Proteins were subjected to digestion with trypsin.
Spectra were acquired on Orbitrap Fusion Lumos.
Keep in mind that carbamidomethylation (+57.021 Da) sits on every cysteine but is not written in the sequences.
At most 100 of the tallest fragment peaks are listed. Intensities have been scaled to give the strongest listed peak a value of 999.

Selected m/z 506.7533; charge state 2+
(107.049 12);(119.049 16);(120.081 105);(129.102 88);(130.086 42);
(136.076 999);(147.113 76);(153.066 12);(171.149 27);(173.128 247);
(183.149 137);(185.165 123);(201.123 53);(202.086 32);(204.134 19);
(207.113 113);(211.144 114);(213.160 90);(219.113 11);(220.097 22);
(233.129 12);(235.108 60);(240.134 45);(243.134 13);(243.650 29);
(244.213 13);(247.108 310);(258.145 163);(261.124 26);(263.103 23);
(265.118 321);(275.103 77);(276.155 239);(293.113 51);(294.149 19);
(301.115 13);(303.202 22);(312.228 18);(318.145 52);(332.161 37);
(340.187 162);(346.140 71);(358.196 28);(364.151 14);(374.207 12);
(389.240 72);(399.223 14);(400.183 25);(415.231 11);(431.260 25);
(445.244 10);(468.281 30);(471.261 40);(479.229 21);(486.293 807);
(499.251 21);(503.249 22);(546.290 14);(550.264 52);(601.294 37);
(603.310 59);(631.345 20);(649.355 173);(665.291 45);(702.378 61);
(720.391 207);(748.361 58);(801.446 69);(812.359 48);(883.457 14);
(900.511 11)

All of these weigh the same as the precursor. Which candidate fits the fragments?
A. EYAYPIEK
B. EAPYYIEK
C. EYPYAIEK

Answer: A

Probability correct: 0.99
Explained peaks: Y immonium at 136.076, y4 at 486.293, a2 at 265.118, y2 at 276.155, y6 at 720.391, y5 at 649.355, y2-H2O at 258.145, internal-PIE at 340.187, internal-PI-CO at 183.149, internal-PI at 211.144, internal-YA-CO at 207.113, y1-H2O at 129.102, b2-H2O at 275.103, y1 at 147.113, y3 at 389.240, b3-H2O at 346.140, y6-H2O at 702.378, internal-YA at 235.108, b2 at 293.113, y1-NH3 at 130.086, internal-AYP at 332.161, y4-H2O at 468.281, y4^2 at 243.650, internal-YP at 261.124, internal-YPIE at 503.249, y5-H2O at 631.345, b3 at 364.151, y7 at 883.457, internal-IE at 243.134, internal-YP-CO at 233.129, internal-YPI at 374.207, internal-AYPI at 445.244